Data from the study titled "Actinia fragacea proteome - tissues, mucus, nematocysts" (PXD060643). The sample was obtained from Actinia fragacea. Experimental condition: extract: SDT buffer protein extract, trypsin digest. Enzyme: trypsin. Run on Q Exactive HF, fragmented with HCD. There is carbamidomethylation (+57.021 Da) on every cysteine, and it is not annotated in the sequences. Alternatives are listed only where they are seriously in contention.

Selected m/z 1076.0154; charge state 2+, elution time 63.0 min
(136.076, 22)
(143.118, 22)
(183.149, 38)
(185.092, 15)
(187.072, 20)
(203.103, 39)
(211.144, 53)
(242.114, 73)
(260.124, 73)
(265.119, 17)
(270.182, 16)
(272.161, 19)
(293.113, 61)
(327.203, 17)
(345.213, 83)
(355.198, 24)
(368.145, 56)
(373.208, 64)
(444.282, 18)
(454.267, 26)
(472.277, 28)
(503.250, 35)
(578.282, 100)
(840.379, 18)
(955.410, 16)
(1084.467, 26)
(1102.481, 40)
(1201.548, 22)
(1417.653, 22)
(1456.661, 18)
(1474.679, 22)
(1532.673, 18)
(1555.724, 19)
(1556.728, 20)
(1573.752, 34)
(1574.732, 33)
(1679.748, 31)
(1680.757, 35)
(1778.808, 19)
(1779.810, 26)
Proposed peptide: TTGIVFDSGDGVSHTVPIYEG (prob. 90%)
Molecular formula: C95H143N23O34; Theoretical neutral mass: 2150.0168 Da; Precursor mass error: -0.2 ppm; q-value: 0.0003; Protein: Actin, cytoplasmic-like (LOC116301916, A0A6P8IJM9); Location: 149-169; Observed mass: 2150.016 Da; Termini: one end was not made by the enzyme; Order not fixed by the main ion series: S8-T15, P17-I18, Y19-G21
Fragment ions:
Y immonium: 136.08
int. PI-CO: 183.15
b2-H2O: 185.09
y2-H2O: 187.07
b2: 203.10
int. PI: 211.14
b3-H2O: 242.11
b3: 260.12
int. YE-CO: 265.12
int. GIV: 270.18
int. TGI: 272.16
int. YE: 293.11
a4: 345.21
b4-H2O: 355.20
y3: 368.15
b4: 373.21
a5: 444.28
b5-H2O: 454.27
b5: 472.28
int. PIYE: 503.25
y5: 578.28
y16++: 840.38
y14: 1417.65
b15-H2O: 1456.66
b15: 1474.68
y15: 1532.67
b16-H2O: 1555.72
b16-H2O M+1: 1556.73
b16: 1573.75
y16: 1679.75
y16 M+1: 1680.76
y17: 1778.81
y17 M+1: 1779.81